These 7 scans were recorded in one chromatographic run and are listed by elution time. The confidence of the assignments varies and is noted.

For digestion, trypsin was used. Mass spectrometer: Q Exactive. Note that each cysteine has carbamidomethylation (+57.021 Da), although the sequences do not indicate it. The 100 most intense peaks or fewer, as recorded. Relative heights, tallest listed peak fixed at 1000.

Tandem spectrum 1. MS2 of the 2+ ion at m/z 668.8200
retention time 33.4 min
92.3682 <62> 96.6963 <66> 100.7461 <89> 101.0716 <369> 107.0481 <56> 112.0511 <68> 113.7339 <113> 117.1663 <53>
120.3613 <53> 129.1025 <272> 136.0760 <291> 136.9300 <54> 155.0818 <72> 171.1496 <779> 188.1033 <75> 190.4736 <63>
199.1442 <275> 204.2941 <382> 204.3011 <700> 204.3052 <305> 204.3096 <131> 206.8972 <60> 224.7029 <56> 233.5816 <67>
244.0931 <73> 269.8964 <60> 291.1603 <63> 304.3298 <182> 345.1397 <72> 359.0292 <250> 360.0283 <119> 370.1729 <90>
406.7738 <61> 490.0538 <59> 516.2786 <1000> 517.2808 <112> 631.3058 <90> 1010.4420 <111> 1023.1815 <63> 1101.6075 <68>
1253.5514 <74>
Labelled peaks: [(516.2786, "y5"), (631.3058, "y6 +D"), (1010.4420, "y9 +DTY"), (199.1442, "b2 +VV"), (129.1025, "y1-H2O"), (171.1496, "a2"), (345.1397, "int. QDT"), (370.1729, "int. PGNT"), (101.0716, "imm. Q"), (136.0760, "imm. Y"), (517.2808, "y5 13C")]
First choice: VVQDTYDPGNTK (fair)

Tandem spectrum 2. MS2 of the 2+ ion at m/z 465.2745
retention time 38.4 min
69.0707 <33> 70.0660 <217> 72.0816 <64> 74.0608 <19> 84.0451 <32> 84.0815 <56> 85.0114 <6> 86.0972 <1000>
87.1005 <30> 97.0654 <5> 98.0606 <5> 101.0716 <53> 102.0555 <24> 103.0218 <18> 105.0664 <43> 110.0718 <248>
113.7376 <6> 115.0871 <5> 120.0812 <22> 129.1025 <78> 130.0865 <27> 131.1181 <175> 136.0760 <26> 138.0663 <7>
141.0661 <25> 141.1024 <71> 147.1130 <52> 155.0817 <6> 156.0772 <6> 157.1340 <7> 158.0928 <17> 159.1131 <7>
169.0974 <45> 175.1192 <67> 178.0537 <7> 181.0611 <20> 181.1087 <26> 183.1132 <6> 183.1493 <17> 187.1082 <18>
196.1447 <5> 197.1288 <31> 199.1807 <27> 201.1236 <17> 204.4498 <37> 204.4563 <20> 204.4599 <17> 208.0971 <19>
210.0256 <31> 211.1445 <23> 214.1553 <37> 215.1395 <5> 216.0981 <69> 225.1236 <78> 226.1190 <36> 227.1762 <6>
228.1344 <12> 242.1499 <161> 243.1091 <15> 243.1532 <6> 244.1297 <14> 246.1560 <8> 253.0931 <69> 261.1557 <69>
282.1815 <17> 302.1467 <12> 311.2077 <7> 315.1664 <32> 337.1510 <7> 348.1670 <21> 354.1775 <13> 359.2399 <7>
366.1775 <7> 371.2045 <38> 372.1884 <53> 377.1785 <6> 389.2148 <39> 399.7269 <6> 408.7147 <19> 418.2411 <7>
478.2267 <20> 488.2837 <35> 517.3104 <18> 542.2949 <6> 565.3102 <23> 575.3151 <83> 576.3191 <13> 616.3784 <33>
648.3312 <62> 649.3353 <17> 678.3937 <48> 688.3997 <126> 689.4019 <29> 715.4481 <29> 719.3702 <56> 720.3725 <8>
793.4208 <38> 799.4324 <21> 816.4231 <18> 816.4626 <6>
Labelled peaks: [(147.1130, "y1 +K"), (261.1557, "y2 +N"), (389.2148, "y3 +Q"), (488.2837, "y4 +V"), (575.3151, "y5 +S"), (688.3997, "y6 +I"), (816.4626, "y7 +Q"), (242.1499, "b2 +IQ"), (129.1025, "y1-H2O"), (130.0865, "y1-NH3"), (244.1297, "y2-NH3"), (371.2045, "y3-H2O"), (372.1884, "y3-NH3"), (799.4324, "y7-NH3"), (399.7269, "y7-H2O++"), (225.1236, "b2-NH3"), (214.1553, "a2"), (159.1131, "int. SV-CO"), (169.0974, "int. SV-H2O"), (183.1132, "int. IS-H2O"), (187.1082, "int. SV"), (201.1236, "int. IS"), (228.1344, "int. VQ"), (243.1091, "int. QN"), (315.1664, "int. SVQ"), (72.0816, "imm. V"), (84.0451, "imm. Q-NH3"), (84.0815, "imm. K-NH3"), (86.0972, "imm. L/I"), (101.0716, "imm. Q"), (87.1005, "imm. L/I 13C"), (243.1532, "b2 13C"), (576.3191, "y5 13C"), (689.4019, "y6 13C")]
First choice: IQISVQNK (firm)
Mods: none | Bond coverage: 7 of 7

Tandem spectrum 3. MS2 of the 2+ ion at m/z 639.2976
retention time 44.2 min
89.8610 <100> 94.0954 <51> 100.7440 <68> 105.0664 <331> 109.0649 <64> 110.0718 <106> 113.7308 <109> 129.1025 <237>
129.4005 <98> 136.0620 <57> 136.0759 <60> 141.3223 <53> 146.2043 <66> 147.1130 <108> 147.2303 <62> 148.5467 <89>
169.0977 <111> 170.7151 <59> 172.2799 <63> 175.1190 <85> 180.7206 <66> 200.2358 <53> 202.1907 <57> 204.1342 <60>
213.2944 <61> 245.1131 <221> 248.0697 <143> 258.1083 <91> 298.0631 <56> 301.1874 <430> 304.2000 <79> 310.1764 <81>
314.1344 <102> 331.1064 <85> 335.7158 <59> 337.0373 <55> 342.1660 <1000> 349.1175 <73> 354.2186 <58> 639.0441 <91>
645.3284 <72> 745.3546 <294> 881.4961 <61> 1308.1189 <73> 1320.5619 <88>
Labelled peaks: [(147.1130, "y1 +K"), (204.1342, "y2 +G"), (301.1874, "y3 +P"), (745.3546, "y7"), (248.0697, "b2 +SC"), (349.1175, "b3 +T"), (129.1025, "y1-H2O"), (331.1064, "b3-H2O"), (314.1344, "int. PDT")]
First choice: SCTLAPDTMPGK (good)
Mods: only the fixed ones | Bond coverage: 6 of 11

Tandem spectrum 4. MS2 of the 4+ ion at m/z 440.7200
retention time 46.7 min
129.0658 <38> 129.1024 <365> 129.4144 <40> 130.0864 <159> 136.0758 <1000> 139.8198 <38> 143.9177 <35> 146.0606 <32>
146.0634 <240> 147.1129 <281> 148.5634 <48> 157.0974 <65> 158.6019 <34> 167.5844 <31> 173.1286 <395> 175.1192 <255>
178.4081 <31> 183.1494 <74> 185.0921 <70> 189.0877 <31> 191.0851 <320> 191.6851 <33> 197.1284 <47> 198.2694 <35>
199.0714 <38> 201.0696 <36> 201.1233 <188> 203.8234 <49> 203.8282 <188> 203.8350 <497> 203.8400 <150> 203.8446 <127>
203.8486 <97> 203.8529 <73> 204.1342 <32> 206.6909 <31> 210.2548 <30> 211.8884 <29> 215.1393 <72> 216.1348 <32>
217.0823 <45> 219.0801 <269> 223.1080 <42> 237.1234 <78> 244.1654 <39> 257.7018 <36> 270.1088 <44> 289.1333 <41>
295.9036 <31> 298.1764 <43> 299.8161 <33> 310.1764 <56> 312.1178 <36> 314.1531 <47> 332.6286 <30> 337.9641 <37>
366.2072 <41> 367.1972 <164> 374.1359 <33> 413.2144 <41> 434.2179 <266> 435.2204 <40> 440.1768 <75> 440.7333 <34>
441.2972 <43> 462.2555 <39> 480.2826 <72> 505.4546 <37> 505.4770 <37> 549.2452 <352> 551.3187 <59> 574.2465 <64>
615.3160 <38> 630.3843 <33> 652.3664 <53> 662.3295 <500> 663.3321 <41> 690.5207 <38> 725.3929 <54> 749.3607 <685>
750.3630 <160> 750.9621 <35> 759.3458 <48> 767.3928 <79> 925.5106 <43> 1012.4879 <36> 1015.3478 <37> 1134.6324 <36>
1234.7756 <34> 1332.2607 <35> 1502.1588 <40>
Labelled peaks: no ion series assigned
First choice: unassigned

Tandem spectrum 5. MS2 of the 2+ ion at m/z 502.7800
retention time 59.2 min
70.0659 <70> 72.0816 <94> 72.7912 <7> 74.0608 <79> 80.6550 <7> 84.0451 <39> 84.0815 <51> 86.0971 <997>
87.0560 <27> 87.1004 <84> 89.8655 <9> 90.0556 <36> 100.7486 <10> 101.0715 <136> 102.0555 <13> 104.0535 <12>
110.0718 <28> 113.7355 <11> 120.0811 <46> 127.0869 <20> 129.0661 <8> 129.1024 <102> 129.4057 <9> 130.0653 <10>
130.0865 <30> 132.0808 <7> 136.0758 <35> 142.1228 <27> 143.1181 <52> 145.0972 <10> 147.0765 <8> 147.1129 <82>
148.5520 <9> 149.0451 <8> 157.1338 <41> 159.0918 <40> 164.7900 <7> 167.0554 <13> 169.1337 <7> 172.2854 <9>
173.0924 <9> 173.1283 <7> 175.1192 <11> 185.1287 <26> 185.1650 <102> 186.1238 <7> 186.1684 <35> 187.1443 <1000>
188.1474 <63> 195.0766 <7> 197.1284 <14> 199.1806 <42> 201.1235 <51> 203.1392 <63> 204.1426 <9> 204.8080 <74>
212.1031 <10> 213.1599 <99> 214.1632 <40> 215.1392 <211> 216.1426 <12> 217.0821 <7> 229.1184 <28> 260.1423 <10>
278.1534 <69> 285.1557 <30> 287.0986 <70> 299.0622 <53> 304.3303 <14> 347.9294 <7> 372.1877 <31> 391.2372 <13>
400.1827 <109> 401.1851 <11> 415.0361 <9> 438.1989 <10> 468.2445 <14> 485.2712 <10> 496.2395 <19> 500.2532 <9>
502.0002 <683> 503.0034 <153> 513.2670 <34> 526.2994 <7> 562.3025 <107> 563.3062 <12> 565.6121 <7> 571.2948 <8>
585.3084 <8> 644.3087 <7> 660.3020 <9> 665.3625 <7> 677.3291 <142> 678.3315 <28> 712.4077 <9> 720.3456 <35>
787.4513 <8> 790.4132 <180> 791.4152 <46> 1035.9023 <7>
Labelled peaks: no ion series assigned
First choice: none found

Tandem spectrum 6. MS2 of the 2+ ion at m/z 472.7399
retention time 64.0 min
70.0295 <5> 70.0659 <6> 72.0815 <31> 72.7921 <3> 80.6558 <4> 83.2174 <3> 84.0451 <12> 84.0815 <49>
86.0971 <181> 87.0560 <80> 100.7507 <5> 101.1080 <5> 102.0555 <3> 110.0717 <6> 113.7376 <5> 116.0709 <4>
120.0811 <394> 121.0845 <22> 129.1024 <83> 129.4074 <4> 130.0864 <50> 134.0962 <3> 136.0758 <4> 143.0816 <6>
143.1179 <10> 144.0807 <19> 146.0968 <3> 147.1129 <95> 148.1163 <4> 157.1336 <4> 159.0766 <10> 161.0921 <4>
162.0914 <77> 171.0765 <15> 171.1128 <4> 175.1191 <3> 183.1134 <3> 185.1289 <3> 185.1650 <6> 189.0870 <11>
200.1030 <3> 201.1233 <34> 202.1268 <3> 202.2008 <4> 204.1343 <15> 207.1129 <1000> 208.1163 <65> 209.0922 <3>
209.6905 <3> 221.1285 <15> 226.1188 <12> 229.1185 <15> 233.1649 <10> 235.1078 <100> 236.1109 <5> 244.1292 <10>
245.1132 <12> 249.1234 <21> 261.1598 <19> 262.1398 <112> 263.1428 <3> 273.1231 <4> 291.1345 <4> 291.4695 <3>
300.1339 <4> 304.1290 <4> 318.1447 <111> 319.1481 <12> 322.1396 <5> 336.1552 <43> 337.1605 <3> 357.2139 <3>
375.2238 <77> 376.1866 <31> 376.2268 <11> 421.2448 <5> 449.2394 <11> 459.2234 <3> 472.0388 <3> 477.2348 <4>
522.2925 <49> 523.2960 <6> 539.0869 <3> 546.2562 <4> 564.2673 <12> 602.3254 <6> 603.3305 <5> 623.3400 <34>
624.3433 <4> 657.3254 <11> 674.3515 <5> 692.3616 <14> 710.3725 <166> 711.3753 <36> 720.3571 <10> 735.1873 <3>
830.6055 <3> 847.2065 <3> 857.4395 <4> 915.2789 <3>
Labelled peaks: [(147.1129, "y1 +K"), (262.1398, "y2 +D"), (375.2238, "y3 +L"), (522.2925, "y4 +F"), (623.3400, "y5 +T"), (710.3725, "y6 +S"), (857.4395, "y7 +F"), (235.1078, "b2 +SF"), (322.1396, "b3 +S"), (129.1024, "y1-H2O"), (130.0864, "y1-NH3"), (244.1292, "y2-H2O"), (245.1132, "y2-NH3"), (357.2139, "y3-H2O"), (692.3616, "y6-H2O"), (304.1290, "b3-H2O"), (207.1129, "a2"), (161.0921, "int. ST-CO"), (171.0765, "int. ST-H2O"), (189.0870, "int. ST"), (201.1233, "int. LD-CO"), (221.1285, "int. TF-CO"), (229.1185, "int. LD"), (233.1649, "int. FL-CO"), (249.1234, "int. TF"), (261.1598, "int. FL"), (318.1447, "int. FST-H2O"), (336.1552, "int. FST"), (376.1866, "int. FLD"), (449.2394, "int. STFL"), (477.2348, "int. TFLD"), (84.0815, "imm. K-NH3"), (86.0971, "imm. L/I"), (101.1080, "imm. K"), (120.0811, "imm. F"), (121.0845, "imm. F 13C"), (148.1163, "y1 13C"), (202.1268, "int. LD-CO 13C"), (208.1163, "a2 13C"), (236.1109, "b2 13C"), (263.1428, "y2 13C"), (319.1481, "int. FST-H2O 13C"), (337.1605, "int. FST 13C"), (376.2268, "y3 13C"), (523.2960, "y4 13C"), (624.3433, "y5 13C"), (711.3753, "y6 13C")]
First choice: SFSTFLDK (firm)
Mods: none | Bond coverage: 7 of 7

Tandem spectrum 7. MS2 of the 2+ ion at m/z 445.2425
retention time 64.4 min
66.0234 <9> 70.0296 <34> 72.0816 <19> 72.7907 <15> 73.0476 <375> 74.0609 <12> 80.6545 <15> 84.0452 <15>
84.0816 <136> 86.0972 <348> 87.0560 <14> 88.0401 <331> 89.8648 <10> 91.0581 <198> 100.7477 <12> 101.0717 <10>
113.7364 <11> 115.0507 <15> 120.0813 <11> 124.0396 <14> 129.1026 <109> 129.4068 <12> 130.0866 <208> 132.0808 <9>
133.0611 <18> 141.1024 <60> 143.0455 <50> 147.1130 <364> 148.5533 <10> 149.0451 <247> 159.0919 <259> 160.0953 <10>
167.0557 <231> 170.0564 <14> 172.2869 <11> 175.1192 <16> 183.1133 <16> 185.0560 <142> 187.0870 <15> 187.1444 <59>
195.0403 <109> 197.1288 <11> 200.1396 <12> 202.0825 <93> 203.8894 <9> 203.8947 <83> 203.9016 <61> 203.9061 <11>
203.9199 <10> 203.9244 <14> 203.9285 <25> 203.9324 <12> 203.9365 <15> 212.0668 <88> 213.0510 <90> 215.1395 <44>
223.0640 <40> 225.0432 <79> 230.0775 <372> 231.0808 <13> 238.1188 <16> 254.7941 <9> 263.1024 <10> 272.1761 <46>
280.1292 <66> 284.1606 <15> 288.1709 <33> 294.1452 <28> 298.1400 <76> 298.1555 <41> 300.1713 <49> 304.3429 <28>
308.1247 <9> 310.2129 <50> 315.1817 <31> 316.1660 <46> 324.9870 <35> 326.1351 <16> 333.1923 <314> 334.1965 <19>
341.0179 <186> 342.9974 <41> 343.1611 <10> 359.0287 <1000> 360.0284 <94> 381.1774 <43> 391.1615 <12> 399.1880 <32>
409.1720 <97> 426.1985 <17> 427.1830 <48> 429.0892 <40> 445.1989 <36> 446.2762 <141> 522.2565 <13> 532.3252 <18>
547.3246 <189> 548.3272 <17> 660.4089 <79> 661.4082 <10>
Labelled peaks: no ion series assigned
First choice: unidentified